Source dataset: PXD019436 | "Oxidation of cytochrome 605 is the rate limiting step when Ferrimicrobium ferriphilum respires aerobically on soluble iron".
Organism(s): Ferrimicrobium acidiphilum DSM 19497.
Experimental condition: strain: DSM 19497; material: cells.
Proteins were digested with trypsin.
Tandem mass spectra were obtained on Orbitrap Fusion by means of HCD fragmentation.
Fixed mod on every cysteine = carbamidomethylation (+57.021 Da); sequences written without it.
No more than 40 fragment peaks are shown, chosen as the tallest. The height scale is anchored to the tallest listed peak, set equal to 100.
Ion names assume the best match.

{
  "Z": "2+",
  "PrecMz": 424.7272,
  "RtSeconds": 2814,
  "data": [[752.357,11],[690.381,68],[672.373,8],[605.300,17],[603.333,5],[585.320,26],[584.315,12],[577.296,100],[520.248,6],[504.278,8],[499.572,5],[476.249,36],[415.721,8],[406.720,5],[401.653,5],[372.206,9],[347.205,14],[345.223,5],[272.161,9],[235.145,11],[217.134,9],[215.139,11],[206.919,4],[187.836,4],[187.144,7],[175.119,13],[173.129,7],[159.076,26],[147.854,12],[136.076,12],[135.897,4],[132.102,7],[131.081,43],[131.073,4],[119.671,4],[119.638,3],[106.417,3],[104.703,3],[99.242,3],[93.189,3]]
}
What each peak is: y1 (175.119), y3 (347.205), y4 (476.249), y5 (577.296), y6 (690.381), b2 (159.076), b3 (272.161), y6-H2O (672.373), y7-H2O++ (372.206), a2 (131.081), precursor-H2O++ (415.721), internal LT-CO (187.144), internal LT (215.139)
Candidates: {"SALTETAR": "confident"}
Chemical formula: C34H61N11O14
Calculated mass: 847.4399 Da
Backbone bonds with an ion: 5 of 7
Protein: T4-like virus tail tube protein gp19 (FEAC_09130, A0A0D8FVS7)
Residues: 114-121
Neutral mass: 847.440 Da
Termini: one end was not made by the enzyme
Stretches of unproven order: S1-A2, T6-A7